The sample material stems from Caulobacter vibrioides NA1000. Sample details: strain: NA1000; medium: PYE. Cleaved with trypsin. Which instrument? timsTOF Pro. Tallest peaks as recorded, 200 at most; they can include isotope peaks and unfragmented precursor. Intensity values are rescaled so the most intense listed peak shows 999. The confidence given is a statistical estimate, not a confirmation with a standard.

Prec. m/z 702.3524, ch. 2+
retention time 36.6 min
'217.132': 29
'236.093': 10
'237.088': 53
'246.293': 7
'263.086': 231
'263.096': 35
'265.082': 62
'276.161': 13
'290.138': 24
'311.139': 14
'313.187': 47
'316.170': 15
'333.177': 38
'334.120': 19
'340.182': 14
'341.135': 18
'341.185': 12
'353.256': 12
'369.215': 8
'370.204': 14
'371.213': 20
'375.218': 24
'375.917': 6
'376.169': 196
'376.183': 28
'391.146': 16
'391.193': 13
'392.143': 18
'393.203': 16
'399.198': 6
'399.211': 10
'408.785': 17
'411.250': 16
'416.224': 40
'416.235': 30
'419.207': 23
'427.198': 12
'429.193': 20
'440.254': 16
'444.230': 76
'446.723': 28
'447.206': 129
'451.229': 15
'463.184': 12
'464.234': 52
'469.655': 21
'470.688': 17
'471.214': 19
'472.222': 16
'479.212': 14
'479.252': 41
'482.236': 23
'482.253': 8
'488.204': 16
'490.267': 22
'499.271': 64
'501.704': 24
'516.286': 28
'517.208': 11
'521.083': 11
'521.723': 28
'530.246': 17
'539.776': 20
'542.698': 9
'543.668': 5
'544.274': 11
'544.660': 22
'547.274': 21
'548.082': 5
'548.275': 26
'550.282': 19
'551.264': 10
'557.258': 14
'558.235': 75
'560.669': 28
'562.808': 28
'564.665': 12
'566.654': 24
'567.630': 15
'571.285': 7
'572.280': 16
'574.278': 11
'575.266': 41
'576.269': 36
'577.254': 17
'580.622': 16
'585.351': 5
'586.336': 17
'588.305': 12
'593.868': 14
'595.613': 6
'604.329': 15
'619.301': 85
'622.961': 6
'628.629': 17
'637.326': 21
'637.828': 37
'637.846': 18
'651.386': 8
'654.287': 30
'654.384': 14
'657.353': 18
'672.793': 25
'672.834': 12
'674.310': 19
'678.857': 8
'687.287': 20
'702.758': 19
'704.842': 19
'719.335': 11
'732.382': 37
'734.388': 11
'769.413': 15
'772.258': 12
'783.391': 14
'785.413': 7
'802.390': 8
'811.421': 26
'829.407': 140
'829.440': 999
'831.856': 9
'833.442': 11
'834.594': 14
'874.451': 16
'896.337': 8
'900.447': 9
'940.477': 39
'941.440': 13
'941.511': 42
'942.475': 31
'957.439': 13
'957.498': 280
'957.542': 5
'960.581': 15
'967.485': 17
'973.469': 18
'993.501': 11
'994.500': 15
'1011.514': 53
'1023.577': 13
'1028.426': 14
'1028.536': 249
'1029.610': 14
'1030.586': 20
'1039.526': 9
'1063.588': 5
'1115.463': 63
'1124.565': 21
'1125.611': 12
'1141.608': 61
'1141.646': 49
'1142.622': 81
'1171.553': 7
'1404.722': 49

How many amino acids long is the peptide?
A total of 12 residues.

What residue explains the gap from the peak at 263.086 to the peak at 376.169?
The interval measures 113.083 and matches leucine or isoleucine (L/I), residue mass 113.084.

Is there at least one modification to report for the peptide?
No reportable modification.

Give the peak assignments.
y(3) +TDR at 391.19 | y(4) +V at 490.27 | y(5) +E at 619.30 | y(6) +L at 732.38 | y(7) +P at 829.44 | y(8) +Q at 957.50 | y(8)²⁺ at 479.25 | y(9) +A at 1028.54 | y(10) +I at 1141.61 | b(2) +MM at 263.09 | b(3) +I at 376.17 | b(4) +A at 447.21 | b(5) +Q at 575.27 | b(7) +PL at 785.41 | y(7)-H2O at 811.42 | y(8)-NH3 at 940.48 | y(9)-NH3 at 1011.51 | y(10)-NH3²⁺ at 562.81 | b(4)-H2O at 429.19 | b(5)-H2O at 557.26 | b(5)-NH3 at 558.24 | a(5) at 547.27 | IAQ internal at 313.19 | MIA internal at 316.17 | PLE internal at 340.18

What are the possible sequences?
MMIAQPLEVTDR
Est. probability: 99%
Close rivals: none found

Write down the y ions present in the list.
y3, y4, y5, y6, y7, y8, y9 and y10.